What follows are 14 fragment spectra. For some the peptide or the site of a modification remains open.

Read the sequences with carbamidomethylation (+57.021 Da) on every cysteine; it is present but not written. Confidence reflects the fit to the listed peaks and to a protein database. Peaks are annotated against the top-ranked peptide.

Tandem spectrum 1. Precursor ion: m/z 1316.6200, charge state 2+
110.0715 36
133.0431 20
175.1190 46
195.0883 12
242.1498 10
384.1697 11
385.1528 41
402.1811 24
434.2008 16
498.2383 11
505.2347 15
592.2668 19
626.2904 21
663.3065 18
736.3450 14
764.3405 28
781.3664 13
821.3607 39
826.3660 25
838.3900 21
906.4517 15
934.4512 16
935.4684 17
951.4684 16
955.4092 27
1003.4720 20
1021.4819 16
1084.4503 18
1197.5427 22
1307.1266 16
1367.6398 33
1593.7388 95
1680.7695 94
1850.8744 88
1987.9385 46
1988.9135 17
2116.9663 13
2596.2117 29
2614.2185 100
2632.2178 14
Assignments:
175.1190 → y1 +R
434.2008 → y4 +GSD
505.2347 → y5 +A
592.2668 → y6 +S
663.3065 → y7 +A
826.3660 → y8 +Y
955.4092 → y9 +E
1084.4503 → y10 +E
1197.5427 → y11 +L
1367.6398 → y13 +GI
1593.7388 → y15 +PE
1680.7695 → y16 +S
1850.8744 → y18 +GI
1987.9385 → y19 +H
2116.9663 → y20 +E
242.1498 → b2 +QL
402.1811 → b3 +C
781.3664 → b6 +IEH
838.3900 → b7 +G
951.4684 → b8 +I
384.1697 → b3-H2O
385.1528 → b3-NH3
498.2383 → b4-NH3
626.2904 → b5-H2O
764.3405 → b6-NH3
821.3607 → b7-NH3
934.4512 → b8-NH3
1021.4819 → b9-NH3
1307.1266 → precursor-H2O++
195.0883 → internal HG
110.0715 → H immonium
133.0431 → C(cam) immonium
Peptide: QLCIEHGISPEGILEEYASAGSDR at M+1
P(correct): 99%
Close rivals: none
PTMs: only the fixed ones
Formula: C111H175N31O41S

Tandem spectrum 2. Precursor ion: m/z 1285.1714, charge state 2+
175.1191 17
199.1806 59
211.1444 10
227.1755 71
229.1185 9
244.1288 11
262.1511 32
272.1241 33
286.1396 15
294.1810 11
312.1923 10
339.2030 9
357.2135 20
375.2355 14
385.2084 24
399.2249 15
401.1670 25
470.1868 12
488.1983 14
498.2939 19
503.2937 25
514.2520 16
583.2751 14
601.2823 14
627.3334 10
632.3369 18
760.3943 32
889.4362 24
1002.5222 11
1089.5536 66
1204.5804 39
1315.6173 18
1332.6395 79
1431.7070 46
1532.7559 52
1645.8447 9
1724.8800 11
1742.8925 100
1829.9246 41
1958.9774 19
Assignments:
175.1191 → y1 +R
262.1511 → y2 +S
375.2355 → y3 +I
503.2937 → y4 +Q
632.3369 → y5 +E
760.3943 → y6 +Q
889.4362 → y7 +E
1002.5222 → y8 +L
1089.5536 → y9 +S
1204.5804 → y10 +D
1332.6395 → y11 +Q
1431.7070 → y12 +V
1532.7559 → y13 +T
1645.8447 → y14 +L
1742.8925 → y15 +P
1829.9246 → y16 +S
1958.9774 → y17 +E
227.1755 → b2 +II
1315.6173 → y11-NH3
1724.8800 → y15-H2O
199.1806 → a2
211.1444 → internal PL
229.1185 → internal IN(+0.98)
272.1241 → internal N(+0.98)GV
286.1396 → internal IN(+0.98)G
294.1810 → internal PLT-H2O
312.1923 → internal PLT
385.2084 → internal IN(+0.98)GV
399.2249 → internal IIN(+0.98)G
401.1670 → internal N(+0.98)GVE
Peptide: IIIN(+0.98)GVESPLTVQDSLEQEQISR
P(correct): 95%
Close rivals: none
PTMs: deamidation on N4
Formula: C110H185N29O41

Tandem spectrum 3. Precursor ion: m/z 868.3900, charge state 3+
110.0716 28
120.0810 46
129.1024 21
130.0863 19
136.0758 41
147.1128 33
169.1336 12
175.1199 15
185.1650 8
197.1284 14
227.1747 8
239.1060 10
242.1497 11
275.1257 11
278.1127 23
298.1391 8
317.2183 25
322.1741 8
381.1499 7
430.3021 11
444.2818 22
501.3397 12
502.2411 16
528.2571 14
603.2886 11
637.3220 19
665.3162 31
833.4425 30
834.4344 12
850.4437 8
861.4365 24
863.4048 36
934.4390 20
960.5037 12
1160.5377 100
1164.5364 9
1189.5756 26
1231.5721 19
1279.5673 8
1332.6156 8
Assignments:
147.1128 → y1 +K
317.2183 → y3 +GI
430.3021 → y4 +L
501.3397 → y5 +A
834.4344 → y7 +W(+31.99)D
278.1127 → b2 +YN
528.2571 → b4 +IH
665.3162 → b5 +H
861.4365 → b7 +PV
960.5037 → b8 +V
1189.5756 → b10 +ND
129.1024 → y1-H2O
130.0863 → y1-NH3
1164.5364 → y10-CH4SO
1279.5673 → y11-CH4SO
637.3220 → a5
833.4425 → a7
242.1497 → internal ALG
110.0716 → H immonium
136.0758 → Y immonium
Peptide: YNIHHPVVNDADSCM(+15.99)W(+31.99)DALGIK
P(correct): 85%
Close rivals: none
PTMs: oxidation on M15 and dioxidation on W16
Formula: C112H167N31O37S2

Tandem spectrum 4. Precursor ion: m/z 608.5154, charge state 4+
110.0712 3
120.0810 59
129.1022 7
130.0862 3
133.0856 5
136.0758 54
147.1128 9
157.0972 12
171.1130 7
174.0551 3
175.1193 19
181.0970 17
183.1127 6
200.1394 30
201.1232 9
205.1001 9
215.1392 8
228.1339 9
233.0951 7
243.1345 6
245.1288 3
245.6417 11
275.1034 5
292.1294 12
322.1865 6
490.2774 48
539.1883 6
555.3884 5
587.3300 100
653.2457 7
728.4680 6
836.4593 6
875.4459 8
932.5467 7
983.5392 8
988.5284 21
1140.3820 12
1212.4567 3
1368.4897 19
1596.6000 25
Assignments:
175.1193 → y1 +R
490.2774 → y4 +PFA
245.6417 → y4++
587.3300 → y5 +P
292.1294 → b2 +YQ
1140.3820 → b10
1368.4897 → b12 +VE
1596.6000 → b14 +ID
275.1034 → b2-NH3
215.1392 → internal EI-CO
243.1345 → internal EI
245.1288 → internal PF
120.0810 → F immonium
136.0758 → Y immonium
Peptide: YQPDGPEGEEVEIDFTPPFAR plus a calcium ion in place of two protons (+37.947 Da), site not determined
P(correct): 40%
Close rivals: none

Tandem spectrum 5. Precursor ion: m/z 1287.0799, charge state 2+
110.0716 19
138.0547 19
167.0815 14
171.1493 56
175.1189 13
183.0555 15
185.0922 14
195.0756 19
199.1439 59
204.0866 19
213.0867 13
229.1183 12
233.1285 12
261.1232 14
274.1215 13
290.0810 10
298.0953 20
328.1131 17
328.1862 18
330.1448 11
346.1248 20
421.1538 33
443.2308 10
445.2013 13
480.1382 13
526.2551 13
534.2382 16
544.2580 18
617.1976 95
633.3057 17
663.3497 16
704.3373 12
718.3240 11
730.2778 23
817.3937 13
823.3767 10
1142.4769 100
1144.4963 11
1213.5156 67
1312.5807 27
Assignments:
480.1382 → y4
617.1976 → y5 +H
730.2778 → y6 +I
1142.4769 → y10
1213.5156 → y11 +A
1312.5807 → y12 +V
199.1439 → b2 +VV
328.1862 → b3 +E
544.2580 → b5 +TD
704.3373 → y13-H2O++
526.2551 → b5-H2O
171.1493 → a2
167.0815 → internal PS-H2O
185.0922 → internal PS
213.0867 → internal DP
229.1183 → internal VE
233.1285 → internal PY-CO
261.1232 → internal PY
274.1215 → internal CI
290.0810 → internal CE
298.0953 → internal HC
328.1131 → internal ETD-H2O
346.1248 → internal ETD
421.1538 → internal PYC
534.2382 → internal PYCI
633.3057 → internal PYCIV
663.3497 → internal PDTVIH
718.3240 → internal PSPYCI
110.0716 → H immonium
Peptide: VVETDPSPYCIVAPDTVIHCEGD
P(correct): 90%
Close rivals: none
PTMs: only the fixed ones
Formula: C110H169N27O40S2
Protein match: vesicle-fusing ATPase (LOC118265900, A0A2H1V392)
Protein positions: 164-186

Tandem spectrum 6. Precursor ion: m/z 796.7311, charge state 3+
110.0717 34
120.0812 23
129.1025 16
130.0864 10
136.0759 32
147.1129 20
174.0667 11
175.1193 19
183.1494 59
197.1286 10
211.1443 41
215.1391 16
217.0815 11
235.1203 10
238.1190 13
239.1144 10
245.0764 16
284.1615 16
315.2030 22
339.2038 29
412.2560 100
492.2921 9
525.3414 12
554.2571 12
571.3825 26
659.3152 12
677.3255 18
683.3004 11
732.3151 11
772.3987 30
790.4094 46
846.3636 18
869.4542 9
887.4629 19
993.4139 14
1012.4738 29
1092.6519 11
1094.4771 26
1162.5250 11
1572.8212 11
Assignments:
147.1129 → y1 +K
315.2030 → y3 +PA
412.2560 → y4 +P
525.3414 → y5 +L
1162.5250 → y10
677.3255 → b6
790.4094 → b7 +L
887.4629 → b8 +P
129.1025 → y1-H2O
130.0864 → y1-NH3
659.3152 → b6-H2O
772.3987 → b7-H2O
869.4542 → b8-H2O
183.1494 → internal LP-CO
211.1443 → internal LP
217.0815 → internal ED-CO
235.1203 → internal PH
245.0764 → internal ED
339.2038 → internal PLQ
110.0717 → H immonium
136.0759 → Y immonium
Peptide: EEAPHLLPPLQEDYDDLPPAK at M+1
P(correct): 90%
Close rivals: none
PTMs: none
Formula: C108H163N25O36

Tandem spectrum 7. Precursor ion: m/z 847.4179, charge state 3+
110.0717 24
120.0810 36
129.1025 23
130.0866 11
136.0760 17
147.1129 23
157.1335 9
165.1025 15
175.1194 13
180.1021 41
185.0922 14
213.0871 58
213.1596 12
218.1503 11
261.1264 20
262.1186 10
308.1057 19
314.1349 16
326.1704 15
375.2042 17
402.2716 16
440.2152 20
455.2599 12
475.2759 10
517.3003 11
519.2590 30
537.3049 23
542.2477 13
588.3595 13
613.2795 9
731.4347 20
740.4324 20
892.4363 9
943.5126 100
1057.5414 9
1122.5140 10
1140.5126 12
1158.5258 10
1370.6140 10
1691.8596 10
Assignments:
147.1129 → y1 +K
218.1503 → y2 +A
402.2716 → y4 +AL
517.3003 → y5 +D
731.4347 → y7 +TL
943.5126 → y9 +PD
1057.5414 → y10 +N
261.1264 → b2 +IM(+15.99)
1158.5258 → b10
1370.6140 → b12 +PD
129.1025 → y1-H2O
130.0866 → y1-NH3
892.4363 → b8-CH4SO
1140.5126 → b10-H2O
314.1349 → internal TPD
326.1704 → internal PDL
440.2152 → internal PDLN
542.2477 → internal PDTLD
613.2795 → internal PDTLDA
110.0717 → H immonium
Peptide: IM(+15.99)MAVHQETTPDLNPDTLDALAK
P(correct): 85%
Close rivals: none
PTMs: oxidation on M2
Formula: C108H178N28O38S2

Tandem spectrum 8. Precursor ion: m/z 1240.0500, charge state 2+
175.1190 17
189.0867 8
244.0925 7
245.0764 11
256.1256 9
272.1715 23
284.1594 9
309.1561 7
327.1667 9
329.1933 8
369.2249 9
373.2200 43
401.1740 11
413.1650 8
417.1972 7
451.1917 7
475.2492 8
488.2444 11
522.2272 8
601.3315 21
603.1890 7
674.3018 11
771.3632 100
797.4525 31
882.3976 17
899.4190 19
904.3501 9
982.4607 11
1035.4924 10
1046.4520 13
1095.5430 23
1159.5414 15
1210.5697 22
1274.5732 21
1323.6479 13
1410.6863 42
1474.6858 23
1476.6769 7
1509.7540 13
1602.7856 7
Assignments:
175.1190 → y1 +R
272.1715 → y2 +P
373.2200 → y3 +T
488.2444 → y4 +D
674.3018 → y6 +GE
771.3632 → y7 +P
899.4190 → y8 +Q
1046.4520 → y9 +M(+15.99)
1159.5414 → y10 +L
1274.5732 → y11 +D
1474.6858 → y13 +SL
189.0867 → b2 +TS
417.1972 → b4 +LD
904.3501 → b8
882.3976 → y8-NH3
982.4607 → y9-CH4SO
1095.5430 → y10-CH4SO
1210.5697 → y11-CH4SO
1323.6479 → y12-CH4SO
1410.6863 → y13-CH4SO
1509.7540 → y14-CH4SO
284.1594 → b3-H2O
244.0925 → internal NE
245.0764 → internal DE
Peptide: TSLDEDNEVSLDLM(+15.99)QPGEDTPR at M+2
P(correct): 85%
Close rivals: TSLDEDN(+0.98)EVSLDLM(+15.99)QPGEDTPR at M+1 (15%)
Deamidation and a 13C precursor both add about 1 Da.
PTMs: oxidation on M14
Formula: C100H161N27O44S

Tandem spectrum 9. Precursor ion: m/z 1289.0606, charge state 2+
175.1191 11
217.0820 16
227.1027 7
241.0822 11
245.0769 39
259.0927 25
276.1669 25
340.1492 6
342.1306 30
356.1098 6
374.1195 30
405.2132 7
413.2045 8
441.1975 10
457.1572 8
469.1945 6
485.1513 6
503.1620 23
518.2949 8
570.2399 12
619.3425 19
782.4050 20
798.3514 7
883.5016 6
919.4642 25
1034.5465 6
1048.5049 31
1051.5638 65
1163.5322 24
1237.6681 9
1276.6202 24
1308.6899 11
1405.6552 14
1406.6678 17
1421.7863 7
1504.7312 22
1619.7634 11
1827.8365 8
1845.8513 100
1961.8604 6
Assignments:
175.1191 → y1 +R
276.1669 → y2 +T
405.2132 → y3 +E
518.2949 → y4 +L
619.3425 → y5 +T
782.4050 → y6 +Y
919.4642 → y7 +H
1048.5049 → y8 +E
1163.5322 → y9 +D
1276.6202 → y10 +L
1405.6552 → y11 +E
1504.7312 → y12 +V
1619.7634 → y13 +D
1845.8513 → y15 +PE
245.0769 → b2 +DE
374.1195 → b3 +E
503.1620 → b4 +E
1827.8365 → y15-H2O
356.1098 → b3-H2O
485.1513 → b4-H2O
217.0820 → a2
227.1027 → internal PE
241.0822 → internal EE-H2O
259.0927 → internal EE
342.1306 → internal DPE
441.1975 → internal PEDV
457.1572 → internal DPED
570.2399 → internal PEDVE
1406.6678 → y11 isotope
Peptide: DEEELDPEDVELDEHYTLETR at M+1
P(correct): 99%
Close rivals: none
PTMs: none
Formula: C108H162N26O47

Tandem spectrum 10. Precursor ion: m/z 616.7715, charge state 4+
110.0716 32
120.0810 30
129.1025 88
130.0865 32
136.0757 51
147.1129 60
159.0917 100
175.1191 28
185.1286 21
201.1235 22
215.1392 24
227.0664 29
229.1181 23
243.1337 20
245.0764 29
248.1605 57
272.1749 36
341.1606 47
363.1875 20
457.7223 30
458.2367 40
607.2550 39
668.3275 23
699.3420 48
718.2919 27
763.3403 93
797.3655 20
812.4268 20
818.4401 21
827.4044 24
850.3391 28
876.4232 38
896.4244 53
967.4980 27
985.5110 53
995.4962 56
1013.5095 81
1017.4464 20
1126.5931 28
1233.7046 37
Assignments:
147.1129 → y1 +K
248.1605 → y2 +T
363.1875 → y3 +D
607.2550 → y5 +DE
850.3391 → y7 +DQ
827.4044 → b7
457.7223 → b8++ +S
1013.5095 → b9 +V
1126.5931 → b10 +L
129.1025 → y1-H2O
130.0865 → y1-NH3
718.2919 → y6-NH3
896.4244 → b8-H2O
995.4962 → b9-H2O
985.5110 → a9
110.0716 → H immonium
120.0810 → F immonium
Peptide: KFEVHADSVLEDDEDQDEDTK
P(correct): 90%
Close rivals: none
PTMs: none
Formula: C102H154N26O45
Protein match: Signal recognition particle subunit SRP68 (LOC118264235, A0A2H1WXZ3)
Protein positions: 485-505

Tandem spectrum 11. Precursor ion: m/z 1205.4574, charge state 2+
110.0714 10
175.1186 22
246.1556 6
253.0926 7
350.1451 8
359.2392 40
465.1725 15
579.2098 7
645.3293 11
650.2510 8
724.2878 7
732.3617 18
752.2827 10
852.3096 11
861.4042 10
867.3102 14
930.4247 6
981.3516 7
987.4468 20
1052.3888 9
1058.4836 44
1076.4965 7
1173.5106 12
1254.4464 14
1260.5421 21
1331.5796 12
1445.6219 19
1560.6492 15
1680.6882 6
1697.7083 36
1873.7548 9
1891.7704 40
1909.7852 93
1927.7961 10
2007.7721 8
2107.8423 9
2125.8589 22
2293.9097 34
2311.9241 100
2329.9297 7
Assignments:
175.1186 → y1 +R
246.1556 → y2 +A
359.2392 → y3 +L
645.3293 → y7
732.3617 → y8 +S
861.4042 → y9 +E
2007.7721 → y20
752.2827 → b7
867.3102 → b8 +D
981.3516 → b9 +N
1052.3888 → b10 +A
1254.4464 → b12 +SD
930.4247 → y10-H3PO4
987.4468 → y11-H3PO4
1058.4836 → y12-H3PO4
1173.5106 → y13-H3PO4
1260.5421 → y14-H3PO4
1331.5796 → y15-H3PO4
1445.6219 → y16-H3PO4
1560.6492 → y17-H3PO4
1697.7083 → y18-H3PO4
1909.7852 → y20-H3PO4
2125.8589 → y22-H3PO4
724.2878 → a7
253.0926 → internal DH
350.1451 → internal PDH
465.1725 → internal DPDH
650.2510 → internal PDHDNA
110.0714 → H immonium
Peptide: ADTDPDHDNASDAGS(+79.97)ESGGGDLAR
P(correct): 98%
Close rivals: none
PTMs: phosphorylation on S15
Formula: C89H137N30O47P

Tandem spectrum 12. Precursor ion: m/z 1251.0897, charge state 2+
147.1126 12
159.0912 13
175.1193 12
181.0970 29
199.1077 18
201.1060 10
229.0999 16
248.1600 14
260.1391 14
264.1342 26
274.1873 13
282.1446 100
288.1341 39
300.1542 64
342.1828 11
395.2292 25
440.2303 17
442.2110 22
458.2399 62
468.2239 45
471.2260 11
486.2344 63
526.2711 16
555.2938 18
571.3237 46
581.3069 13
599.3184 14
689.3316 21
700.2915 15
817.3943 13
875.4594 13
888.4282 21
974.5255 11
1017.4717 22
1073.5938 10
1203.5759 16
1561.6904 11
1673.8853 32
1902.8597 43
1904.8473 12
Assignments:
147.1126 → y1 +K
248.1600 → y2 +T
395.2292 → y3 +F
526.2711 → y4 +M
689.3316 → y5 +Y
817.3943 → y6 +Q
888.4282 → y7 +A
1017.4717 → y8 +E
1203.5759 → y10 +SV
1561.6904 → y13 +END
1902.8597 → y16 +PML
199.1077 → b2 +PT
300.1542 → b3 +T
486.2344 → b4 +W
599.3184 → b5 +L
181.0970 → b2-H2O
282.1446 → b3-H2O
468.2239 → b4-H2O
581.3069 → b5-H2O
458.2399 → a4
571.3237 → a5
201.1060 → internal PM-CO
229.0999 → internal PM
260.1391 → internal TW-CO
288.1341 → internal TW
342.1828 → internal LPM
471.2260 → internal PMLE
159.0912 → W immonium
Peptide: PTTWLPMLENDSVEAQYMFTK
P(correct): 99%
Close rivals: none
PTMs: none
Formula: C113H169N25O35S2

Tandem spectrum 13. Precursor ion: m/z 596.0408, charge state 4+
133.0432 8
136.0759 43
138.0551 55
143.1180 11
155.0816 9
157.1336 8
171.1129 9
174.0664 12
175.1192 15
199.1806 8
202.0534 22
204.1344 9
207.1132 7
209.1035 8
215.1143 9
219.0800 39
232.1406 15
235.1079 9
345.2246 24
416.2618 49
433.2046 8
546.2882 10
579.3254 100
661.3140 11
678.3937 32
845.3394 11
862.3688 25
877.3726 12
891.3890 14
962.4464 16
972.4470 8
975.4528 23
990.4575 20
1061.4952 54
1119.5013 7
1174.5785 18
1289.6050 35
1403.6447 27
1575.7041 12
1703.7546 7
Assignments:
175.1192 → y1 +R
232.1406 → y2 +G
345.2246 → y3 +I
416.2618 → y4 +A
579.3254 → y5 +Y
678.3937 → y6 +V
171.1129 → b2 +VA
877.3726 → b8
990.4575 → b9 +L
1061.4952 → b10 +A
1174.5785 → b11 +L
1289.6050 → b12 +D
1403.6447 → b13 +N
1575.7041 → b15 +N(+0.98)G
1703.7546 → b16 +Q
215.1143 → y2-NH3
972.4470 → b9-H2O
143.1180 → a2
207.1132 → internal YA-CO
235.1079 → internal YA
133.0432 → C(cam) immonium
136.0759 → Y immonium
Peptide: VACGQHHSLALDNN(+0.98)GQVYAIGR
P(correct): 85%
Close rivals: VACGQHHSLALDN(+0.98)NGQVYAIGR (10%)
These differ only in where the modification sits.
PTMs: deamidation on N14
Formula: C100H157N33O33S

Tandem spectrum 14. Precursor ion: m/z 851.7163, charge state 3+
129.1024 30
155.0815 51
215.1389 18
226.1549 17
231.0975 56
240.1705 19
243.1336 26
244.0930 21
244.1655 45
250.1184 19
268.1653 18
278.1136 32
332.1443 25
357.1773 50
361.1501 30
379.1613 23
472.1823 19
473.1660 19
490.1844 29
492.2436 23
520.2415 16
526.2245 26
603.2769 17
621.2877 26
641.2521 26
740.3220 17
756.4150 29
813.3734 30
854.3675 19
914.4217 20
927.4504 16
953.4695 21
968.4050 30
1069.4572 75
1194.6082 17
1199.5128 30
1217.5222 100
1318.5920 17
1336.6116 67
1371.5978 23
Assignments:
244.1655 → y2 +PK
526.2245 → y4 +TT(+79.97)
641.2521 → y5 +D
740.3220 → y6 +V
854.3675 → y7 +N
968.4050 → y8 +N
1069.4572 → y9 +T
1336.6116 → y12 +PGI
226.1549 → b2 +KP
813.3734 → b8
914.4217 → b9 +T
1217.5222 → b12 +TSD
1371.5978 → b14 +PG
129.1024 → y1-H2O
1318.5920 → y12-H2O
1199.5128 → b12-H2O
155.0815 → internal PG
215.1389 → internal IT
244.0930 → internal EN
268.1653 → internal PGI
Peptide: KPAENGTDTTSDPGITNNVDTT(+79.97)PK
P(correct): 75%
Close rivals: KPAENGTDTTSDPGITNNVDT(+79.97)TPK (20%)
These differ only in where the modification sits.

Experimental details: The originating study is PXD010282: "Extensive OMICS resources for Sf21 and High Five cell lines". The study covers Spodoptera frugiperda and Trichoplusia ni. Peptides were generated by digestion with trypsin. Fragment m/z values are singly charged equivalents where a charge could be assigned, and as recorded otherwise.